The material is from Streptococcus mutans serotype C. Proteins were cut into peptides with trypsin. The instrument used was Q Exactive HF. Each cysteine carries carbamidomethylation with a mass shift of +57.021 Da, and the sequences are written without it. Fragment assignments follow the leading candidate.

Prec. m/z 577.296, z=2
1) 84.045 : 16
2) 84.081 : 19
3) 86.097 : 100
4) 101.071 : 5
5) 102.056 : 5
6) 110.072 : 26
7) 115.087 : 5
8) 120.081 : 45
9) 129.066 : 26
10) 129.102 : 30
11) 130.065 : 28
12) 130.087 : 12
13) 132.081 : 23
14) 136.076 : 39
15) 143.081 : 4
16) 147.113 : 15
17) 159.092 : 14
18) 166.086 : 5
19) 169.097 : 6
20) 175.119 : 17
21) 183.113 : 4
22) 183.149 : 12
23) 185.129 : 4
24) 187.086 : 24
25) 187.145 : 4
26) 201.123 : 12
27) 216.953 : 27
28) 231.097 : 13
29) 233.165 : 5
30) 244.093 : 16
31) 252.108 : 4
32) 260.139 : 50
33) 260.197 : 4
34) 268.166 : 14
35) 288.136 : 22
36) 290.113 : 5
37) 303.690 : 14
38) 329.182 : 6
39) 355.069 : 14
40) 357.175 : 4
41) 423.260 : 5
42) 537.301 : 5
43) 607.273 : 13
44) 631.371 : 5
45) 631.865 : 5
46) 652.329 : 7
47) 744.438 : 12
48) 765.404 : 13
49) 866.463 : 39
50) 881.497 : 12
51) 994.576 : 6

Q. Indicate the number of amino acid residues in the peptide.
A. Its length is 9 residues.

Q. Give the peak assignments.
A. 147.11 [y1+ +K] | 260.20 [y2+ +I] | 423.26 [y3+ +Y] | 537.30 [y4+ +N] | 652.33 [y5+ +D] | 866.46 [y7+ +TL] | 288.14 [b2+ +TW] | 129.10 [y1-H2O+] | 130.09 [y1-NH3+] | 260.14 [a2+] | 84.08 [immonium K-NH3] | 86.10 [immonium L/I] | 136.08 [immonium Y] | 159.09 [immonium W]

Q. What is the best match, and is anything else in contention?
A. TWTLDNYIK (prob. 99%)

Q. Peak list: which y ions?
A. y1, y2, y3, y4, y5 and y7.

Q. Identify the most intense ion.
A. m/z 86.097 is assigned as immonium L/I, that is, the immonium ion of leucine or isoleucine.